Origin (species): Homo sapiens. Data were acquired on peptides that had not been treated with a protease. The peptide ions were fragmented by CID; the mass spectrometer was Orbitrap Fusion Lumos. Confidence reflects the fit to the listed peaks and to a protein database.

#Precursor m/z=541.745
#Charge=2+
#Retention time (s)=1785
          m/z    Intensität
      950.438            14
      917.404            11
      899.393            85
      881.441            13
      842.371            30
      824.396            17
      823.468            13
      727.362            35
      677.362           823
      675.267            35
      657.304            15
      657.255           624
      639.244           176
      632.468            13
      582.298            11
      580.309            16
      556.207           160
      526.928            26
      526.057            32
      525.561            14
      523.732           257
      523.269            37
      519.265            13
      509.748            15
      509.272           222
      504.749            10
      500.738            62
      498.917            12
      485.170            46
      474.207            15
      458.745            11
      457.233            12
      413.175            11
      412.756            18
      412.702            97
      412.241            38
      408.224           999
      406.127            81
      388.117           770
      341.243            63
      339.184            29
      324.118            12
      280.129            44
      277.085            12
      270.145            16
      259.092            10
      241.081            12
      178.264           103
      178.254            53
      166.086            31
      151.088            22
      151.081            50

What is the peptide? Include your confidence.
EEM[Oxidation]PATKGGF
Certainty: high

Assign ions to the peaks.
[(166.086, "y1"), (280.129, "y3"), (408.224, "y4"), (509.272, "y5"), (580.309, "y6"), (677.362, "y7"), (339.184, "y7++"), (824.396, "y8"), (412.702, "y8++"), (259.092, "b2"), (406.127, "b3"), (675.267, "b6"), (917.404, "b9"), (241.081, "b2-H2O"), (388.117, "b3-H2O"), (485.170, "b4-H2O"), (556.207, "b5-H2O"), (657.255, "b6-H2O"), (842.371, "b8-H2O"), (899.393, "b9-H2O"), (509.748, "prec-CH4SO++"), (270.145, "int. PAT"), (277.085, "int. EM[Oxidation]")]